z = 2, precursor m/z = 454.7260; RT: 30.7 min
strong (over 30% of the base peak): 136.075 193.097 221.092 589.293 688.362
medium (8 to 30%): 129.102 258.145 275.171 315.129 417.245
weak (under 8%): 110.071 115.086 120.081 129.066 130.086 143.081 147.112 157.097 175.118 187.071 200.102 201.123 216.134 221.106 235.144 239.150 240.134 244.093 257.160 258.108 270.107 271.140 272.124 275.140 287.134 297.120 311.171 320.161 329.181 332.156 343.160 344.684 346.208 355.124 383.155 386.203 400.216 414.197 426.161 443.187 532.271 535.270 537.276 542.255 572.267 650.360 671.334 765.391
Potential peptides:
- GYVGDAAQK (prob. 0.99)
PTMs: none | Cleavages seen: 7 of 8 | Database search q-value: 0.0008 | Observed mass: 907.437 Da | Stretches of unproven order: G1-Y2
Assigned peaks:
115.086 int. AA-CO
129.102 y1-H2O
130.086 y1-NH3
136.075 immonium Y
143.081 int. AA
147.112 y1
157.097 int. VG
187.071 int. DA
193.097 a2
200.102 int. AQ
221.092 b2
244.093 int. GDA
257.160 y2-H2O
258.108 int. DAA
258.145 y2-NH3
271.140 int. AAQ
272.124 int. VGD
275.171 y2
315.129 int. GDAA
320.161 b3
329.181 y3-NH3
343.160 int. VGDA
344.684 y7(2+)
346.208 y3
400.216 y4-NH3
417.245 y4
532.271 y5
572.267 y6-NH3
589.293 y6
671.334 y7-NH3
688.362 y7

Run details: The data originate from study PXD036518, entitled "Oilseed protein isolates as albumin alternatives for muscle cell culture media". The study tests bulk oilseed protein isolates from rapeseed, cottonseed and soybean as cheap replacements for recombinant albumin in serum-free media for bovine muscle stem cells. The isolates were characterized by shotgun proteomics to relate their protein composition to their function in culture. The sample: organism: Glycine max; material: soybean protein isolate; extract: alkaline extraction, acid precipitation, soluble at pH 7.2, ultrafiltration 3 kDa. Digestion: trypsin. Setup: Orbitrap Exploris 480, HCD.